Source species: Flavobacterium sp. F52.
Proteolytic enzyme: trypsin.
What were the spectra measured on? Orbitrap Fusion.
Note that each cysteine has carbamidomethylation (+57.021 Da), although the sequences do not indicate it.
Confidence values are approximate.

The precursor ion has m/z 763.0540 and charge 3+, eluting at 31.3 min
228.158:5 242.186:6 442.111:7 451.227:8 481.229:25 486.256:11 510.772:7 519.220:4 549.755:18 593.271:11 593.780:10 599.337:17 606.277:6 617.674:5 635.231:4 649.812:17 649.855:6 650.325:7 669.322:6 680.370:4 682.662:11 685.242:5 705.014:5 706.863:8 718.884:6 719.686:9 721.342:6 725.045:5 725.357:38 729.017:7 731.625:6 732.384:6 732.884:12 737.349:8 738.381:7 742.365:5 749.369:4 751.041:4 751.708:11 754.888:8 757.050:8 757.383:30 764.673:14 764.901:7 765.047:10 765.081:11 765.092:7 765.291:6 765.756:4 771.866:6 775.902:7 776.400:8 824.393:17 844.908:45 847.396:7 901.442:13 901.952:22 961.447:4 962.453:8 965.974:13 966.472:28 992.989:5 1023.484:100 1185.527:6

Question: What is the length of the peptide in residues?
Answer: 19 amino acid residues.

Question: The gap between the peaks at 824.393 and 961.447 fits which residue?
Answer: The two peaks differ by 137.054; this matches histidine (H), residue mass 137.059.

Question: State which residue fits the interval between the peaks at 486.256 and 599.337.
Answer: Gap: 113.081 | Match: leucine or isoleucine (L/I) | Residue mass: 113.084

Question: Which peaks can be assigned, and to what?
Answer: {"451.23": "y3", "737.35": "y6", "824.39": "y7", "961.45": "y8", "481.23": "y8²⁺", "549.76": "y9²⁺", "1185.53": "y10", "593.27": "y10²⁺", "649.81": "y11²⁺", "844.91": "y14²⁺", "901.44": "y15²⁺", "965.97": "y16²⁺", "1023.48": "y17²⁺", "682.66": "y17³⁺", "725.36": "y18³⁺", "242.19": "b2", "486.26": "b4", "599.34": "b5", "732.38": "b12²⁺", "775.90": "b13²⁺", "757.05": "precursor-H2O³⁺", "757.38": "precursor-NH3³⁺", "776.40": "b13²⁺ isotope", "966.47": "y16²⁺ isotope"}

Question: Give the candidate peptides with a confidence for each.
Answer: LKDELYNIISHHSGQTFER (prob. 99%)